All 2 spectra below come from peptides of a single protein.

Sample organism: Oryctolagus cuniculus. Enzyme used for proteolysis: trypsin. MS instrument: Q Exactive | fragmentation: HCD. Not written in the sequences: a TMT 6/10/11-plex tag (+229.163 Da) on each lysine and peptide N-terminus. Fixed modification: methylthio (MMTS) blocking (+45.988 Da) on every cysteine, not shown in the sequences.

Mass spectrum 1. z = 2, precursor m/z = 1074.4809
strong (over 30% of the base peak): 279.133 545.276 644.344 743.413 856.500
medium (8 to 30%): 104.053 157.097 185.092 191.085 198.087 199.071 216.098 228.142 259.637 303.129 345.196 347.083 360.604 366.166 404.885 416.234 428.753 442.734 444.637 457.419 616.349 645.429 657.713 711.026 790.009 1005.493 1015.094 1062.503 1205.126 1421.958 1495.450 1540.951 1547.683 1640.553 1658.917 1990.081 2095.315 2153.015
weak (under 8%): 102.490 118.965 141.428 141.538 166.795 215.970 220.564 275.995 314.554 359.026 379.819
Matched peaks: 104.053 [Imm-M]; 157.097 [internal SP-CO]; 185.092 [internal SP]; 198.087 [internal SQ-H2O]; 216.098 [internal SQ]; 279.133 [y2]; 303.129 [internal SQS]; 345.196 [b1]; 366.166 [y3]; 416.234 [b2]; 545.276 [b3]; 616.349 [a4]; 644.344 [b4]; 743.413 [b5]; 856.500 [b6]; 1005.493 [b7]
Ranking:
* DAEVVLCGGTESMSQSPY - 99%

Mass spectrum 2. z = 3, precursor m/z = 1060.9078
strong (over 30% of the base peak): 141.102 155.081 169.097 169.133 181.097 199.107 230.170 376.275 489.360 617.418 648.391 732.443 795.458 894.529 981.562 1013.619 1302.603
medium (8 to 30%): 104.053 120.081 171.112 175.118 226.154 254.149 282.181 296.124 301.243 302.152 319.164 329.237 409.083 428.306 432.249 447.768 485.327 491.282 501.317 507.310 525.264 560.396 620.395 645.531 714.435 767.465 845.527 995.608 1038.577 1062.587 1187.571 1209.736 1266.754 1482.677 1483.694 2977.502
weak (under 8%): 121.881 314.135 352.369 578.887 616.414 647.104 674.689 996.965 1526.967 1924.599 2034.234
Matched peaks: 104.053 [Imm-M]; 120.081 [Imm-F]; 141.102 [internal PA-CO]; 155.081 [internal GP]; 169.097 [internal PA]; 171.112 [internal GI]; 181.097 [internal PT-H2O]; 199.107 [internal PT]; 230.170 [tag ion]; 254.149 [internal GPV]; 282.181 [internal PAI]; 296.124 [internal DPT-H2O]; 301.243 [a1]; 302.152 [internal IMG]; 314.135 [internal DPT]; 329.237 [b1]; 376.275 [y1]; 409.083 [internal SGCD]; 428.306 [b2]; 485.327 [b3]; 489.360 [y2]; 507.310 [y8²⁺]; 525.264 [internal PAIN(+0.98)GA]; 560.396 [y3]; 617.418 [y4]; 620.395 [a4]; 648.391 [b4]; 732.443 [y5]; 767.465 [a5]; 795.458 [b5]; 845.527 [y6]; 894.529 [b6]; 981.562 [b7]; 1013.619 [y8]; 1038.577 [b8]; 1187.571 [b9]; 1209.736 [y10]; 1266.754 [y11]; 1302.603 [b10]
Ranking:
* VVGYFVSGCDPTIMGIGPVPAIN(+0.98)GALK - 99%

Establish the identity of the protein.
Acetyl-CoA acyltransferase 2 (ACAA2, A0A5F9C1N1).

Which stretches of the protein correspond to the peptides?
DAEVVLCGGTESMSQSPY (110-127), VVGYFVSGCDPTIMGIGPVPAINGALK (279-305).

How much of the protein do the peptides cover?
Sequence coverage: 45/397 residues, 11%.